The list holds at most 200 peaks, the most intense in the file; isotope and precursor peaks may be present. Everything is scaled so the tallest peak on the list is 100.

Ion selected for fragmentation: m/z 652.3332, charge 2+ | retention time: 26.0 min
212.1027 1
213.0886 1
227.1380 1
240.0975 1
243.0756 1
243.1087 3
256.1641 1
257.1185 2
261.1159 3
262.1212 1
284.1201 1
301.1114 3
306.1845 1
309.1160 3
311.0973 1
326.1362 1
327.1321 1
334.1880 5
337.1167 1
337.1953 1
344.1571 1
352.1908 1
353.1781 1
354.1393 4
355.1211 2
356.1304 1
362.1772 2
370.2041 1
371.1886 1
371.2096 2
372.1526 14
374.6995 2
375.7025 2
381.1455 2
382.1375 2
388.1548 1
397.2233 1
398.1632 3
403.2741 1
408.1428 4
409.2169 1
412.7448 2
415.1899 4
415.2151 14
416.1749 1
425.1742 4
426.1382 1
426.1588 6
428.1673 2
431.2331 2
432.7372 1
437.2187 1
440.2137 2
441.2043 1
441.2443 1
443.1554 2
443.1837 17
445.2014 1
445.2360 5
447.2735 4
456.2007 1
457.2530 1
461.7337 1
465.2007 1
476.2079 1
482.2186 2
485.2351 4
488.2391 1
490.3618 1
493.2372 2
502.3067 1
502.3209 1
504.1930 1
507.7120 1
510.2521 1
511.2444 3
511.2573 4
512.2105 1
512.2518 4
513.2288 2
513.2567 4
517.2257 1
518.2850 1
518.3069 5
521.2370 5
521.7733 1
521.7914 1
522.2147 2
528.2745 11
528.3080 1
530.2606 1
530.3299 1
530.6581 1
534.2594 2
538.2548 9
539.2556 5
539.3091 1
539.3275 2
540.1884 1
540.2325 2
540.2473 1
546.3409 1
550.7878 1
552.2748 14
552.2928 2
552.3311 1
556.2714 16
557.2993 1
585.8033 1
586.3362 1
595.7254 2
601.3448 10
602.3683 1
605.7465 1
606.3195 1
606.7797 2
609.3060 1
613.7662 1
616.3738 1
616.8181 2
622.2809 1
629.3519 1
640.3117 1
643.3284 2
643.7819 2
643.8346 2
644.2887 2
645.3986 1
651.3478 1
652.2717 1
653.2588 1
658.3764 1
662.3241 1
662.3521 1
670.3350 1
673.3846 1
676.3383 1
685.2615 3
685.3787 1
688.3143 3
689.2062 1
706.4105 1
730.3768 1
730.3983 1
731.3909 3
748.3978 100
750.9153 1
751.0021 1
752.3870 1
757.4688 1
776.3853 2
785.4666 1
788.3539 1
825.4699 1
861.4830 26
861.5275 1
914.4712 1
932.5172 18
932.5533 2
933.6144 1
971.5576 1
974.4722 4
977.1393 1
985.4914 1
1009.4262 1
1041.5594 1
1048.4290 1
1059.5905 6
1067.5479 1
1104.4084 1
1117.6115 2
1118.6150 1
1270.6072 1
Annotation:
748.3978	y7
861.4830	y8
932.5172	y9
443.1837	b5
556.2714	b6
372.1526	b4
552.2748	y5
415.2151	y4
528.2745	a6
601.3448	PVHPVA internal
538.2548	b6-H2O
426.1588	b5-NH3
445.2360	b9^2+
539.2556	b6-H2O M+1
334.1880	PVH internal
447.2735	IPVH internal
425.1742	b5-H2O
485.2351	b10-NH3^2+
415.1899	a5
354.1393	b4-H2O
301.1114	DGQ internal
534.2594	y5-H2O
643.8346	p-NH3^2+
1117.6115	y11
374.6995	y7^2+
355.1211	b4-NH3
616.8181	y12^2+
643.3284	p-H2O^2+
550.7878	y11-NH3^2+
730.3768	y7-H2O
344.1571	a4
521.7914	y10-H2O^2+
1118.6150	y11 M+1
752.3870	b8
1067.5479	b11-H2O
Proposed peptide: ADGQAIPVHPVAE (near certain, 99%)
Mods: none | Elemental formula: C57H90N16O19 | Calculated monoisotopic mass: 1302.6568 Da | Cleavages seen: 7 of 12 | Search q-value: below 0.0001 | Source protein: Leucyl aminopeptidase (CCNA_03032, A0A0H3CDR6) | Residues: 12-24 | Organism: Caulobacter vibrioides | Measured neutral mass: 1302.652 Da

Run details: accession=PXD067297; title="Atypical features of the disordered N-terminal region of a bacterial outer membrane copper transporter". The sample originates from Caulobacter vibrioides NA1000. Sample details: strain: NA1000; medium: PYE. The peptides result from digestion with trypsin. These spectra were measured on timsTOF Pro.